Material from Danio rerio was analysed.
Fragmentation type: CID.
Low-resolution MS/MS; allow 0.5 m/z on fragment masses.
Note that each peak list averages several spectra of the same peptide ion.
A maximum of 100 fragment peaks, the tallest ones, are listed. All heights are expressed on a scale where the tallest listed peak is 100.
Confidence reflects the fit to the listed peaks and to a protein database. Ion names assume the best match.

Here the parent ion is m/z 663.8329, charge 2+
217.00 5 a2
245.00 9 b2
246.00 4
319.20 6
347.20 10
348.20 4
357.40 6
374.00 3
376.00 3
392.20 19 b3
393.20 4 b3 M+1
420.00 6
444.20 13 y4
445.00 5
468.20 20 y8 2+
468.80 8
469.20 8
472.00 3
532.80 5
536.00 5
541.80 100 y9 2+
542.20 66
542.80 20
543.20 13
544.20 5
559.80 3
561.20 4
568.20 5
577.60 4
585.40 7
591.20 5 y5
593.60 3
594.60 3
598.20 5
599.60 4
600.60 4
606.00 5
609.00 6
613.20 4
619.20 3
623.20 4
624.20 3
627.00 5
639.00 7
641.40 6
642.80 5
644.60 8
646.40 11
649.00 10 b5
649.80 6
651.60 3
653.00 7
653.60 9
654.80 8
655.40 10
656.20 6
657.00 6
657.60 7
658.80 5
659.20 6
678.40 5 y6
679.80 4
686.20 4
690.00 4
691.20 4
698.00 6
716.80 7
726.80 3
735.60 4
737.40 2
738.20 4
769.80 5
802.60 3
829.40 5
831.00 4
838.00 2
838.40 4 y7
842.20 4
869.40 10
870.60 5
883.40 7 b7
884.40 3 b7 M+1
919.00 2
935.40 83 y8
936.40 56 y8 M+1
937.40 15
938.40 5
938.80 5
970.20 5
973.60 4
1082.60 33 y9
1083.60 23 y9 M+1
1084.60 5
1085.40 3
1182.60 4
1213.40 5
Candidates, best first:
1. LMFPC(cam)SFSPIK 99%
Modifications: carbamidomethylation on C5; Elemental formula: C62H95N13O15S2; Share of listed intensity explained: 45%; Residues the ladder does not order: L1-M2, S8-K11